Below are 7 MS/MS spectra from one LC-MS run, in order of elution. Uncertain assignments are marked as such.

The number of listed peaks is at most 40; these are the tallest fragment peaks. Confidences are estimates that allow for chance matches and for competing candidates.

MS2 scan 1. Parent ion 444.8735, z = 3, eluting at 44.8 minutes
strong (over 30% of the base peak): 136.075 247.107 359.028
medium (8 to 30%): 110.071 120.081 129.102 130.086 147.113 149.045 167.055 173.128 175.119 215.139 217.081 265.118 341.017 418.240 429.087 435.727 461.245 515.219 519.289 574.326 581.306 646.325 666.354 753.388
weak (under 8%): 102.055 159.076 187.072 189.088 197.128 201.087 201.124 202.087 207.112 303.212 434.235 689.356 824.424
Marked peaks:
a1	102.055
imm(F)	120.081
y1-18	129.102
y1-17	130.086
imm(Y)	136.075
y1	147.113
a2	265.118
y2	303.212
y3	418.240
y4	519.289
y5	666.354
y6	753.388
y7	824.424
Best hit: EYTDASFTN[Deamidated]RK
Probability: 85%
Runners-up: EYTDASFTNR[Deamidated]K, 5%
Elemental formula: C57H85N15O22
Monoisotopic mass: 1331.5994 Da
Bond coverage: 7 of 10
Neutral mass: 1331.599 Da
Order not fixed by the main ion series: E1-D4

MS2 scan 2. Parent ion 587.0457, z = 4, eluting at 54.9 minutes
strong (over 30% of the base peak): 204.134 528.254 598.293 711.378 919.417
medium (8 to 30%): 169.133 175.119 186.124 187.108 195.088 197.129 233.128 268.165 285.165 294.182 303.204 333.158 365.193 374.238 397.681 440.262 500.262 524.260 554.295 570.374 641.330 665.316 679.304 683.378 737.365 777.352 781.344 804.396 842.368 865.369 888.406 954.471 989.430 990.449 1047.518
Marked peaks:
y2-18	186.124
y2-17	187.108
b2	195.088
y2	204.134
int(PVA)	268.165
y3	303.204
b6^2	333.158
b4	365.193
y4	374.238
b7^2	397.681
a5	500.262
b5	528.254
b6	665.316
b14^2	888.406
y17^2	1047.518
Best hit: HGGLYHEN[Deamidated]M[Oxidation]RRPYFPVAVGK
Probability: 55%
Runners-up: HGGLYHENM[Oxidation]R[Deamidated]RPYFPVAVGK, 20%; HGGLYHENM[Oxidation]RR[Deamidated]PYFPVAVGK, 10%
Neutral mass: 2344.154 Da

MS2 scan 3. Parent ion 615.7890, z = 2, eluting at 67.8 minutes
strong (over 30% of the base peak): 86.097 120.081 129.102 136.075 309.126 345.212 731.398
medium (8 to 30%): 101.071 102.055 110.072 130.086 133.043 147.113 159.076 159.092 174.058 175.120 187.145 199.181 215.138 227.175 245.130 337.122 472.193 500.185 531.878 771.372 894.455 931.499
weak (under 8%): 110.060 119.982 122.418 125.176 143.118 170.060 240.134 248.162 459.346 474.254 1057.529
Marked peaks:
imm(E)	102.055
y1-18	129.102
y1-17	130.086
imm(Y)	136.075
y1	147.113
int(SA)	159.076
b1	174.058
y2	248.162
a2	309.126
b2	337.122
y3	345.212
a3	472.193
y4	474.254
b3	500.185
y7	731.398
y8	894.455
y9	1057.529
Best hit: [Acetyl]-MYYSAVEPTK
Probability: 90%
Elemental formula: C56H83N11O18S
Monoisotopic mass: 1229.5638 Da
Bond coverage: 7 of 9
Neutral mass: 1229.563 Da
Order not fixed by the main ion series: S4-V6

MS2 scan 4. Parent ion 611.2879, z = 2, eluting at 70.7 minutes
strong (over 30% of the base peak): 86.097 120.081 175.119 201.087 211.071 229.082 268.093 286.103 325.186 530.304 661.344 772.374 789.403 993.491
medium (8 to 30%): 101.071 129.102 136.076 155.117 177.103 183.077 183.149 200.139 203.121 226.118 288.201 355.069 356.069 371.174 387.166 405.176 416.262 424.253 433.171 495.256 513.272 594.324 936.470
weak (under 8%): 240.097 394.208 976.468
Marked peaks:
imm(L/I)	86.097
imm(Q)	101.071
imm(F)	120.081
y1	175.119
a2	201.087
b2-18	211.071
b2	229.082
b3-18	268.093
b3	286.103
y2	288.201
a4	405.176
y3	416.262
b4	433.171
y4-17	513.272
y4	530.304
y5	661.344
y6-17	772.374
y6	789.403
y7	936.470
y8-17	976.468
y8	993.491
Best hit: [Delta:H(2)C(2)]-DSGFQMNQLR
Probability: 90%
Monoisotopic mass: 1220.5608 Da
Bond coverage: 8 of 9
Neutral mass: 1220.561 Da
Order not fixed by the main ion series: D1-S2

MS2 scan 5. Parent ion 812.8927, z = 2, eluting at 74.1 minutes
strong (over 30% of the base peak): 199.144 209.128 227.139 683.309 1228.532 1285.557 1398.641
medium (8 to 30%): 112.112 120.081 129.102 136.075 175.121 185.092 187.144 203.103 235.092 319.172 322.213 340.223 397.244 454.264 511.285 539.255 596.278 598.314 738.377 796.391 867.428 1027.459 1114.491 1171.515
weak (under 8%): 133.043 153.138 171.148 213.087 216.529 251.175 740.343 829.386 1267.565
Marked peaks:
a1	112.112
imm(C(cam))	133.043
imm(Y)	136.075
y1	175.121
a2	199.144
b2-18	209.128
b2	227.139
y3	319.172
b3-18	322.213
b3	340.223
b4	397.244
b5	454.264
b6	511.285
y5	539.255
y6	596.278
b7	598.314
y7	683.309
b8-18	740.343
y8	796.391
b9	829.386
y9	867.428
y10	1027.459
y11	1114.491
y12	1171.515
y13	1228.532
y14	1285.557
y15	1398.641
Best hit: [Delta:H(2)C(2)]-ISIGGGSC[Carbamidomethyl]AISGGYGSR
Probability: 85%
Monoisotopic mass: 1623.7675 Da
Bond coverage: 13 of 16
Neutral mass: 1623.771 Da
Order not fixed by the main ion series: I1-S2, G13-Y14, G15-S16

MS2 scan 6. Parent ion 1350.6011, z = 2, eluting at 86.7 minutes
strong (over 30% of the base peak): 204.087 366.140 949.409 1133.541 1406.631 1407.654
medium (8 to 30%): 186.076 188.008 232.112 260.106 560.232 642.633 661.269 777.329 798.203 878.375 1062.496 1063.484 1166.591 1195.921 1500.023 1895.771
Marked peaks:
a2	232.112
b2	260.106
b4	560.232
b5	661.269
y6	777.329
y7	878.375
y8	949.409
y9	1062.496
y10	1133.541
y12	1406.631
Best hit: C[Carbamidomethyl]VWNTGSSQC[Carbamidomethyl]ISWALATDEQEEK picked at isotope +1
Probability: 90%
Elemental formula: C113H171N31O42S2
Monoisotopic mass: 2698.1639 Da
Bond coverage: 9 of 22
Neutral mass: 2699.188 Da (M+1 peak)
Order not fixed by the main ion series: C1-V2, W3-N4, G6-I11, S12-W13, D18-K23

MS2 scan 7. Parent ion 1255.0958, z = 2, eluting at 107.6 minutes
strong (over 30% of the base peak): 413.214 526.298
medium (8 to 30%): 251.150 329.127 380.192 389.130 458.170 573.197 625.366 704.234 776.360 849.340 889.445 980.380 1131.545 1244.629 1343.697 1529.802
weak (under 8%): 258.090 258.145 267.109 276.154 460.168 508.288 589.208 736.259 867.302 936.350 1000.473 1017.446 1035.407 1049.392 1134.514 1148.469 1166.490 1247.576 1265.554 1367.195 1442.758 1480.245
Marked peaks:
int(LH)	251.150
int(PC[Carbamidomethyl])	258.090
y2-18	258.145
int(HE)	267.109
y2	276.154
int(PC[Carbamidomethyl]A)	329.127
int(LHE)	380.192
b3	389.130
y3	413.214
int(PC[Carbamidomethyl]AE)	458.170
b4	460.168
y4-18	508.288
y4	526.298
int(PC[Carbamidomethyl]AED)	573.197
b5	589.208
y5	625.366
b6	704.234
int(PC[Carbamidomethyl]AEDY)	736.259
y6	776.360
b7	867.302
y7	889.445
b8	980.380
y8-17	1000.473
y9	1131.545
b10-18	1148.469
b10	1166.490
y10	1244.629
b11	1265.554
y11	1343.697
y12	1442.758
y13	1529.802
Best hit: MPC[Carbamidomethyl]AEDYLSVVLNQLC[Trioxidation]VLHEK
Probability: 90%
Elemental formula: C107H173N27O36S3
Monoisotopic mass: 2508.1699 Da
Bond coverage: 16 of 20
Neutral mass: 2508.177 Da
Order not fixed by the main ion series: M1-C3, N13-Q14, E20-K21

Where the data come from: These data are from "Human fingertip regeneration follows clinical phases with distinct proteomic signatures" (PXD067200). Species: Homo sapiens. Sample details: material: wound fluid; clinical group: fingertip amputation wound; treatment: silicone finger cap. The sample was digested using trypsin. The experiment used Q Exactive HF as its mass spectrometer.